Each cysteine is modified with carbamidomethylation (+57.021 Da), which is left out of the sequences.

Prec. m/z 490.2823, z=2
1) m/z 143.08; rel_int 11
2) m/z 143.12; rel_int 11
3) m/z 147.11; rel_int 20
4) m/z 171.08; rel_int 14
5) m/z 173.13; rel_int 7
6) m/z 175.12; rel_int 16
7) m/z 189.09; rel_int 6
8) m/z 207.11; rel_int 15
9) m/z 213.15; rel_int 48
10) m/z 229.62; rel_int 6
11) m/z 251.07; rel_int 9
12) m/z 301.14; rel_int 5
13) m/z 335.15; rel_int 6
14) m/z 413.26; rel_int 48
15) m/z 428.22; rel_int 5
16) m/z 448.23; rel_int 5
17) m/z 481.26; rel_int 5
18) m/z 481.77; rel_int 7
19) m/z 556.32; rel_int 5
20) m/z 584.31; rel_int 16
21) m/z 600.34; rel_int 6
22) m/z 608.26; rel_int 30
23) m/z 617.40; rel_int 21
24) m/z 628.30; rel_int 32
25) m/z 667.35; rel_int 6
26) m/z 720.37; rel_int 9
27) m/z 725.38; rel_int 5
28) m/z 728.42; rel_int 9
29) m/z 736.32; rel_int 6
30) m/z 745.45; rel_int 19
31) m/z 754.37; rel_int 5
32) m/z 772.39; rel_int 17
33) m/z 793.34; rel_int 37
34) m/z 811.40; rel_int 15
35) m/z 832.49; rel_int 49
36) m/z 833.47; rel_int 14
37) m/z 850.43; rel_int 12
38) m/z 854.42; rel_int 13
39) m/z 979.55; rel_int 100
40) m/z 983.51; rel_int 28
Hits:
1. FSQSK[+14.0157]QLK (confidence 0.85)
2. none of these (confidence 0.15)
Modified residues: methylation on K5; Calculated mass: 978.5498 Da; Error: +0.2 ppm; Share of listed intensity explained: 36%; Bonds covered: 5 of 7; Species: Homo sapiens; Precursor neutral mass: 978.550 Da; Order taken from the database: S4-Q6
Peak assignments: 147.11 -> y1, 207.11 -> a2, 481.77 -> prec-NH3++, 617.40 -> y5, 720.37 -> b6, 728.42 -> y6-NH3, 745.45 -> y6, 832.49 -> y7, 979.55 -> prec

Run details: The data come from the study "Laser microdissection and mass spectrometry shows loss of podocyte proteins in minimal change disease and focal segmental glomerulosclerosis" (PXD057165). Organism of origin: Homo sapiens. The sample: material: kidney glomeruli (laser-microdissected, FFPE biopsy); clinical group: membranous nephropathy. The peptides come from proteins digested with trypsin. Note that the instrument was Q Exactive.